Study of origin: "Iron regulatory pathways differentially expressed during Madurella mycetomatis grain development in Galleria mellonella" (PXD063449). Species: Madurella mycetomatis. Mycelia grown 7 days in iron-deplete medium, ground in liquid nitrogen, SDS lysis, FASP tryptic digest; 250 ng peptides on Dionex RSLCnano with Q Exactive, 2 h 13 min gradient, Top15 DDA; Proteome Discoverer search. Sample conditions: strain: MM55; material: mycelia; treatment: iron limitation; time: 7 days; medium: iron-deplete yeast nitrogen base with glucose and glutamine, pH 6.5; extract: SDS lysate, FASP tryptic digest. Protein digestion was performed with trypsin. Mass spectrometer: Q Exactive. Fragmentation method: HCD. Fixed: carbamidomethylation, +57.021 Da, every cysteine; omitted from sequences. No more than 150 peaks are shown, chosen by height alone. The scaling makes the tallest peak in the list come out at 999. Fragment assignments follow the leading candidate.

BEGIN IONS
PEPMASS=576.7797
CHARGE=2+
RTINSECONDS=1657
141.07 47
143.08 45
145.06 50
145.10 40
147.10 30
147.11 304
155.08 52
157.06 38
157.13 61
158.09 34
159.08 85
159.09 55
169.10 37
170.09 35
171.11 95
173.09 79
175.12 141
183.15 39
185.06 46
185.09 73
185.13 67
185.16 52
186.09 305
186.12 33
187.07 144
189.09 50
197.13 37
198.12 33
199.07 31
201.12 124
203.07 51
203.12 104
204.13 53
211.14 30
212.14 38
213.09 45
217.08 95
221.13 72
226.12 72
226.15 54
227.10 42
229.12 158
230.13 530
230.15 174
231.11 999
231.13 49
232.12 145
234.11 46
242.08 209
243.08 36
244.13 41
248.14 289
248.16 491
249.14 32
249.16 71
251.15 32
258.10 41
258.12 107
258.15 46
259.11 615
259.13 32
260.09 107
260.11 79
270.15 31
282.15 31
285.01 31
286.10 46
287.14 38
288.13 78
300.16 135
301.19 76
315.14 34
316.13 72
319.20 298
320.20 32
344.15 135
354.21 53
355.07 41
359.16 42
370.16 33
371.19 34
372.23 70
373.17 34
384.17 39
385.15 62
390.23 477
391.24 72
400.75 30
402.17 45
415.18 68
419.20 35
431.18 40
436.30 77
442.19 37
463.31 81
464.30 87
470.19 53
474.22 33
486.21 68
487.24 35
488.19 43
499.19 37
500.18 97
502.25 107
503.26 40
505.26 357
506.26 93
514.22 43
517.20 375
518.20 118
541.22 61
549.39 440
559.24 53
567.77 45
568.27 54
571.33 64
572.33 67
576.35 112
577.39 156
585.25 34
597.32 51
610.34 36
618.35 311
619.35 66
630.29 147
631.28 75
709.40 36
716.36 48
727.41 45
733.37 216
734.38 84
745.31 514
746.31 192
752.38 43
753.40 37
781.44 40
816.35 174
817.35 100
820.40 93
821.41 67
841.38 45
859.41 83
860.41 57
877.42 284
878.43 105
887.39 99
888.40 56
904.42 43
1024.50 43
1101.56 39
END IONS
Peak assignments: b2-NH3 (259.11), b7-H2O (745.31), y2 (248.16), y4 (390.23), b5-H2O (517.20), y5 (505.26), y6 (618.35), y1 (147.11), y3 (319.20), a2 (248.14), y9 (877.42), y7 (733.37), internal-GSD-H2O (242.08), b7-H2O 13C (746.31), b8-H2O (816.35), y2-H2O (230.15), internal-DL (229.12), b6-H2O (630.29), internal-DA (187.07), internal-DLD (344.15), internal-LDA (300.16), internal-DL-CO (201.12), b5-H2O 13C (518.20), internal-GSD (260.09), b2-H2O (258.12), y9 13C (878.43), b8-H2O 13C (817.35), b9-H2O (887.39), y8 (820.40), y5 13C (506.26), internal-DA-CO (159.08), y7 13C (734.38), b2-NH3 13C (260.11), internal-AT (173.09), y3-H2O (301.19), b3-NH3 (316.13), y4 13C (391.24), y2 13C (249.16), y4-H2O (372.23), internal-DLDA (415.18), y8 13C (821.41), y6 13C (619.35), b9-H2O 13C (888.40), precursor-NH3++ (568.27), internal-AT-H2O (155.08), internal-SD (203.07), internal-GS (145.06), internal-SD-H2O (185.06), precursor-H2O++ (567.77), internal-AA (143.08), b4-H2O (402.17), y10 (1024.50), internal-DAAT (359.16), y5-H2O++ (244.13), internal-SDLD (431.18), internal-AT-CO (145.10), internal-GSD-H2O 13C (243.08), b3-H2O (315.14), internal-GSDL (373.17), internal-LDAA (371.19), a2 13C (249.14), y3 13C (320.20)
Likeliest peptide: QFGSDLDAATK - 99%
Modifications: none
Elemental formula: C49H77N13O19
Monoisotopic mass: 1151.5459 Da
Mass error: -0.9 ppm
Matched intensity: 56%
Bonds covered: 10 of 10
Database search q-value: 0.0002
Protein: ATP synthase subunit alpha (MMYC01_208904, A0A175VRU2)
Protein's organism: Madurella mycetomatis
Measured neutral mass: 1151.545 Da